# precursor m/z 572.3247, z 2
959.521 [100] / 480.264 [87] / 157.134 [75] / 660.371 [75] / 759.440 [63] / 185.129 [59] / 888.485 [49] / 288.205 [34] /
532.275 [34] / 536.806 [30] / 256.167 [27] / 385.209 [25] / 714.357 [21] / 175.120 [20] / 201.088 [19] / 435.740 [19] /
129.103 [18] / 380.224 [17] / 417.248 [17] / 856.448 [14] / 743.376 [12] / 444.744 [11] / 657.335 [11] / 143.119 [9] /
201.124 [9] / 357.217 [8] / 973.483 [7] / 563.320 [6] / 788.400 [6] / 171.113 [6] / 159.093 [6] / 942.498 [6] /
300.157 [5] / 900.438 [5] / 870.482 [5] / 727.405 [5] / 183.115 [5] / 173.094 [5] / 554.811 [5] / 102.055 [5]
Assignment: ALAEVKDEIR
Estimated confidence: 99%
Modifications: none | Chemical formula: C49H86N14O17 | Theoretical neutral mass: 1142.6295 Da | Precursor error: +4.6 ppm | Share of listed intensity explained: 87% | Bond coverage: 9 of 9 | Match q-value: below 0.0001 | Precursor neutral mass: 1142.635 Da | Residues the ladder does not order: none
Explained peaks:
959.521 [100] "y8" / 480.264 [87] "y8++" / 157.134 [75] "a2" / 660.371 [75] "y5" / 759.440 [63] "y6" / 185.129 [59] "b2" / 888.485 [49] "y7" / 288.205 [34] "y2" /
532.275 [34] "y4" / 536.806 [30] "y9++" / 256.167 [27] "b3" / 385.209 [25] "b4" / 714.357 [21] "unassigned" / 175.120 [20] "y1" / 201.088 [19] "internal-AE" / 435.740 [19] "y7-H2O++" /
129.103 [18] "unassigned" / 380.224 [17] "y6++" / 417.248 [17] "y3" / 856.448 [14] "b8" / 743.376 [12] "unassigned" / 444.744 [11] "y7++" / 657.335 [11] "unassigned" / 143.119 [9] "unassigned" /
201.124 [9] "unassigned" / 357.217 [8] "a4" / 973.483 [7] "unassigned" / 563.320 [6] "prec-H2O++" / 788.400 [6] "unassigned" / 171.113 [6] "unassigned" / 159.093 [6] "unassigned" / 942.498 [6] "y8-NH3" /
300.157 [5] "internal-AEV" / 900.438 [5] "unassigned" / 870.482 [5] "unassigned" / 727.405 [5] "b7" / 183.115 [5] "unassigned" / 173.094 [5] "internal-AE-CO" / 554.811 [5] "unassigned" / 102.055 [5] "immonium E"

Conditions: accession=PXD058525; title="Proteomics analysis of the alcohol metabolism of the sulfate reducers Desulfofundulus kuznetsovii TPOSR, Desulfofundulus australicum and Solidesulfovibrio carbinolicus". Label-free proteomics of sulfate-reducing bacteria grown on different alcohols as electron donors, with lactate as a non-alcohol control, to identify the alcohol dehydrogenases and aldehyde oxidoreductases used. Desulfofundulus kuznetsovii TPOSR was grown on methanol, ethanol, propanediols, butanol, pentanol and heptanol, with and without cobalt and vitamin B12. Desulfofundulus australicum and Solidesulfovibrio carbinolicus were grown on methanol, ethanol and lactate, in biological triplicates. Conditions of this sample: material: cells; genotype: wild type; treatment: electron donor: methanol; dose: 20 mM; medium: sulfate basal medium with cobalt and vitamin B12; time: mid-exponential phase. Digestion was done with trypsin. Instrument and fragmentation method: Orbitrap Exploris 480, HCD.